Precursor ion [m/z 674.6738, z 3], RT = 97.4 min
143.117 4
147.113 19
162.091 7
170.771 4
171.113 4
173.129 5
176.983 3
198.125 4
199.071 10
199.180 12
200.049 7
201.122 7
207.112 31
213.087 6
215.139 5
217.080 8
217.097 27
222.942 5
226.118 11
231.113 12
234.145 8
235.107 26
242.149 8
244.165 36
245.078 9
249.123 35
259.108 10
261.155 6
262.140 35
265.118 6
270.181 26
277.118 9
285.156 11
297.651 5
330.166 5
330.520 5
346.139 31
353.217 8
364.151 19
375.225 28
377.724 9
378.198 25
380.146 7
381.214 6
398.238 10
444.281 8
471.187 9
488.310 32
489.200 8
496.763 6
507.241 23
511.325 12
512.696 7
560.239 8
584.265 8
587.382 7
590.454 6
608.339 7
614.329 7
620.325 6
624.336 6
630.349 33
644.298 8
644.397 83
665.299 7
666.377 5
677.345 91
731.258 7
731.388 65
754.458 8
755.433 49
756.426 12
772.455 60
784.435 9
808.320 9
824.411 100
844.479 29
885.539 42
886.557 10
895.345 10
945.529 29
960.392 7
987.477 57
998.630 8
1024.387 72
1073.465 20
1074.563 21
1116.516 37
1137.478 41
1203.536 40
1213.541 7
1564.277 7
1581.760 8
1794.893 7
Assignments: 147.113 -> y1; 207.112 -> b5-H2O++; 262.140 -> y2; 270.181 -> internal GVI; 285.156 -> internal QGV; 330.166 -> internal SEL; 375.225 -> y3; 377.724 -> y7-H2O++; 398.238 -> internal IQGV; 488.310 -> y4; 512.696 -> b10++; 560.239 -> b6-H2O; 587.382 -> y5; 644.397 -> y6; 754.458 -> y7-H2O; 755.433 -> y7-NH3; 772.455 -> y7; 808.320 -> b8; 824.411 -> b16++; 885.539 -> y8; 895.345 -> b9; 960.392 -> b10-CH4SO; 998.630 -> y9; 1024.387 -> b10; 1137.478 -> b11
Match: KTGGSM[+15.9949]DDSELIQGVIIDK
Certainty: 99%
Molecular formula: C84H144N22O33S | Bond coverage: 11 of 18 | Residues the ladder does not order: K1-D8

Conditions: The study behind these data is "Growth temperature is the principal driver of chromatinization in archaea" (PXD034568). The study asks what drives the large variation in nucleoid-associated protein (NAP) abundance across archaea, combining phylogenomics with quantitative proteomics. This deposit holds whole-cell extract proteomes of Methanomassiliicoccus luminyensis, used to measure relative NAP investment as a fraction of total protein. Proteolysis: trypsin. Mass spectrometer Q Exactive, fragmentation HCD.